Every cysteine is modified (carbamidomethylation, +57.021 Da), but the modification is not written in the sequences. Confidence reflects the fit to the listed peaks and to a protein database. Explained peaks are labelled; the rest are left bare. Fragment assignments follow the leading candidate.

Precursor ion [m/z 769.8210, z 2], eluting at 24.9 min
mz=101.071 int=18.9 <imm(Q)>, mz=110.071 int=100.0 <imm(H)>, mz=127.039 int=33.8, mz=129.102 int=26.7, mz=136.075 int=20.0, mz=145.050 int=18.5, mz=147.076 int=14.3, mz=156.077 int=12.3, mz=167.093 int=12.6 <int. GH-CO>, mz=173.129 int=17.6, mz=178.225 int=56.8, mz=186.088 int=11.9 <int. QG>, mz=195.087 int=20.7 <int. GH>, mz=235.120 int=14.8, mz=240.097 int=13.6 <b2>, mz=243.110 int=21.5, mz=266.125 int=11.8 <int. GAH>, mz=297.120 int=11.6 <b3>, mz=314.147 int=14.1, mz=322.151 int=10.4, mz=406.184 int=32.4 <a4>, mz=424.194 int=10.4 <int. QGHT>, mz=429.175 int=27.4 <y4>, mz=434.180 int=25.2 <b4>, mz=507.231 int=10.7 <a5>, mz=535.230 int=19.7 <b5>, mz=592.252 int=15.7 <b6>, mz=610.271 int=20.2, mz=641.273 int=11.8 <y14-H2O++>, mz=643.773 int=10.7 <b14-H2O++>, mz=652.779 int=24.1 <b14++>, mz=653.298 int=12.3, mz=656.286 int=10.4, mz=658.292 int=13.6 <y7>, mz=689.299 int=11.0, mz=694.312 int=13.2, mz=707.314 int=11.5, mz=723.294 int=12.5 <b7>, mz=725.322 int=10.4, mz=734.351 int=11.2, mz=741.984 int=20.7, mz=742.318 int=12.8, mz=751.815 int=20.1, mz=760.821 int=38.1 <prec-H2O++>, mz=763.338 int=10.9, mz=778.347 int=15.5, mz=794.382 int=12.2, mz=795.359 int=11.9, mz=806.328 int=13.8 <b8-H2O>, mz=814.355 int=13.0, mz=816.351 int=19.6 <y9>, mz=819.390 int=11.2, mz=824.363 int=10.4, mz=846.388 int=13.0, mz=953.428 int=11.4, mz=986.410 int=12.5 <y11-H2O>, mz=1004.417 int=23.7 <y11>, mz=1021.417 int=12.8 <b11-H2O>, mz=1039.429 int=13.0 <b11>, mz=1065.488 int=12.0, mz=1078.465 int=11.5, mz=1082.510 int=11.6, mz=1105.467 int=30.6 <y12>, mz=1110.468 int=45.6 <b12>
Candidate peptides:
1. (pyro)-QQGHTGMTGTGAHGTD (prob. 99%)
PTMs: cyclisation to pyroglutamate on the N-terminus | Theoretical neutral mass: 1537.6216 Da | Intensity explained: 53% | Cleavages seen: 10 of 15 | Observed mass: 1537.627 Da

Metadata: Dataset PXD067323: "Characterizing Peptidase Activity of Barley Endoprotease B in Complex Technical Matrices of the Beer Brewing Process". Species listed for the study: Hordeum vulgare subsp. vulgare and Komagataella phaffii. The study characterises the cleavage specificity of recombinant barley endoprotease B, secreted by Komagataella phaffii, in four brewing matrices (raw barley, malt, wort and beer). Matrix extracts were incubated in triplicate with the enzyme or with water as a reference. Released peptides were analysed by peptidomics to derive cleavage motifs and gluten peptide hydrolysis. Prep note: protease digestion skipped. Setup: Orbitrap Fusion Lumos, HCD.